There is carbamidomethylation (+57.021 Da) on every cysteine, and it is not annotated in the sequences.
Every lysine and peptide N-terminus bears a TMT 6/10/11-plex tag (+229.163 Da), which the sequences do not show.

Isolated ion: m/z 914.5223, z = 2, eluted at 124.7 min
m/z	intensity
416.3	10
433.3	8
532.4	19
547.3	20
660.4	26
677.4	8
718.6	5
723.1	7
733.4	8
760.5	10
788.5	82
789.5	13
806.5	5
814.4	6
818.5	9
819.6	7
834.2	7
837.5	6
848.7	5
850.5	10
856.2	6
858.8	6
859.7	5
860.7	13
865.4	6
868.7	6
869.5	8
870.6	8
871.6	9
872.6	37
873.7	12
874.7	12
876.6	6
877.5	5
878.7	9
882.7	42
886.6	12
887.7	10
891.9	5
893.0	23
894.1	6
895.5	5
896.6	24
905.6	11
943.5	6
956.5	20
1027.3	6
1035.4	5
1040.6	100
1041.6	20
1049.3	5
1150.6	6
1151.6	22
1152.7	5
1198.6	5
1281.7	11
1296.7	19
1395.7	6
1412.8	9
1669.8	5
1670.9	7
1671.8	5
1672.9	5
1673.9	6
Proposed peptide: SVMLQPAPQDVGK
Certainty: firm
Modifications: only the fixed ones
Explained intensity: 56%
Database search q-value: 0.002
Protein: S-arrestin (Sag, P20443)
Protein positions: 130-142
Taxon: Mus musculus
Order taken from the database: S1-V2, P8-D10, G12-K13
Identified fragments:
416.3	10	b2+
433.3	8	y2+
532.4	19	y3+
547.3	20	b3+
660.4	26	b4+
677.4	8	?
718.6	5	?
723.1	7	?
733.4	8	?
760.5	10	a5+
788.5	82	b5+
789.5	13	b5+ M+1
806.5	5	?
814.4	6	?
818.5	9	?
819.6	7	?
834.2	7	?
837.5	6	?
848.7	5	?
850.5	10	?
856.2	6	?
858.8	6	?
859.7	5	?
860.7	13	?
865.4	6	?
868.7	6	?
869.5	8	?
870.6	8	?
871.6	9	?
872.6	37	y6+
873.7	12	y6+ M+1
874.7	12	?
876.6	6	?
877.5	5	?
878.7	9	?
882.7	42	?
886.6	12	?
887.7	10	?
891.9	5	?
893.0	23	?
894.1	6	?
895.5	5	?
896.6	24	?
905.6	11	prec-H2O++
943.5	6	y7+
956.5	20	b7+
1027.3	6	?
1035.4	5	?
1040.6	100	y8+
1041.6	20	y8+ M+1
1049.3	5	?
1150.6	6	y9-H2O+
1151.6	22	y9-NH3+
1152.7	5	y9-NH3+ M+1
1198.6	5	?
1281.7	11	y10+
1296.7	19	b10+
1395.7	6	?
1412.8	9	y11+
1669.8	5	?
1670.9	7	?
1671.8	5	?
1672.9	5	?
1673.9	6	?

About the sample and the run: The specimen is from Mus musculus. The peptides come from proteins digested with trypsin. Mass spectrometer: Orbitrap Fusion Lumos. Fragmentation method: CID. Fragment masses are of low resolution, good to about 0.5 m/z.